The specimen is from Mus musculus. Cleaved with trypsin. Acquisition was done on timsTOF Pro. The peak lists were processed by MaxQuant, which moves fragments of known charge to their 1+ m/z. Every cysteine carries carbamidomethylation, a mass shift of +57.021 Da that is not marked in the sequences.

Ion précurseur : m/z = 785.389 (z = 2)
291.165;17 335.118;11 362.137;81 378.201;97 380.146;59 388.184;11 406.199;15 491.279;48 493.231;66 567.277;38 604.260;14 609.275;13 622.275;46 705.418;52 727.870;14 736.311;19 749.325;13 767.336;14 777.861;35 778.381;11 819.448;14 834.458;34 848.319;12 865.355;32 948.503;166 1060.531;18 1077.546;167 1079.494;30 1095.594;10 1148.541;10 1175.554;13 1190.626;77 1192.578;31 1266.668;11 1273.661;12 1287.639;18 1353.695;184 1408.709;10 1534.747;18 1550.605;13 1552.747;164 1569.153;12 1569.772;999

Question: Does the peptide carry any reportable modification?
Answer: Yes. Modification list: hydroxyisobutyrylation on K8.

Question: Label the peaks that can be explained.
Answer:
291.165  y3
378.201  y4
491.279  y5
705.418  y6
834.458  y7
948.503  y8
1077.546  y9
1190.626  y10
1353.695  y11
727.870  y12^2
380.146  b3
493.231  b4
622.275  b5
736.311  b6
865.355  b7
1079.494  b8
1192.578  b9
1060.531  y9-NH3
362.137  b3-H2O
604.260  b5-H2O
1175.554  b9-NH3
1569.772  precursor
406.199  YLE internal

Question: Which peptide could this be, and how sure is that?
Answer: DTYLENEK(+86.04)LSSGK 90%

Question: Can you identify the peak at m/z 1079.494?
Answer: The ion b8 gives the peak at m/z 1079.494; it corresponds to the first 8 residues (DTYLENEK), charge 1+.

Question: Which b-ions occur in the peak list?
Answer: b3, b4, b5, b6, b7, b8 and b9.

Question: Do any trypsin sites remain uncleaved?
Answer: Count: 0.